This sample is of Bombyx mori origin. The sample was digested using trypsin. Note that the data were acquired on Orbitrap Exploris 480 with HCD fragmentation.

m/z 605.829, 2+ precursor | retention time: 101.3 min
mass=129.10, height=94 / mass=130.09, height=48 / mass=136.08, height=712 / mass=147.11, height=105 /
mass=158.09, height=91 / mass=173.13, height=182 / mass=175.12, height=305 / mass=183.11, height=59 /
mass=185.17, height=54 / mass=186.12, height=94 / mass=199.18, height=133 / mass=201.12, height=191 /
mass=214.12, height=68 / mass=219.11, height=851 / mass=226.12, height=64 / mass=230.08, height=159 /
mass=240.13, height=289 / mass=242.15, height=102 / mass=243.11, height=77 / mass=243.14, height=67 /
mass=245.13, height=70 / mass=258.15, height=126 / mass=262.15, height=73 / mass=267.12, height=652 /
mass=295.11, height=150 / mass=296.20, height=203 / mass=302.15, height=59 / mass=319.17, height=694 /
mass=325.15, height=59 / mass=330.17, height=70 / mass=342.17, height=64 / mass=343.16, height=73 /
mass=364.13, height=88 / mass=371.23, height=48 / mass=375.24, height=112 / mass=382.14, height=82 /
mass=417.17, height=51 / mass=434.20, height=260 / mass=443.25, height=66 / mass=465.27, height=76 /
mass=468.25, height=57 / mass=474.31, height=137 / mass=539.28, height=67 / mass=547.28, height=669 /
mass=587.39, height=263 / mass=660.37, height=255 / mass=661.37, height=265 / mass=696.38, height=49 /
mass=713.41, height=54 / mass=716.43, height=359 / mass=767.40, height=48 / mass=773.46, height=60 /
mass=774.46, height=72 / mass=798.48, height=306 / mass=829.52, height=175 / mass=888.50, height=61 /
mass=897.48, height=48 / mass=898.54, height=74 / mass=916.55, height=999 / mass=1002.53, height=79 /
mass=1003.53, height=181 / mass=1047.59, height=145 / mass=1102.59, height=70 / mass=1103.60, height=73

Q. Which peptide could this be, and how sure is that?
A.
* YMSLELVLSR, 99%

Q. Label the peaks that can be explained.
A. 175.12 y1, 262.15 y2, 375.24 y3, 474.31 y4, 587.39 y5, 716.43 y6, 829.52 y7, 916.55 y8, 1047.59 y9, 295.11 b2, 382.14 b3, 158.09 y1-NH3, 245.13 y2-NH3, 898.54 y8-H2O, 364.13 b3-H2O, 267.12 a2, 330.17 int(SLE), 443.25 int(SLEL), 136.08 Imm-Y

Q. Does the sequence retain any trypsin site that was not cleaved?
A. No missed sites.

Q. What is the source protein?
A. malate synthase (A0A8R2CA56), residues 506 to 515; the same sequence is also encoded elsewhere (other genes: 1).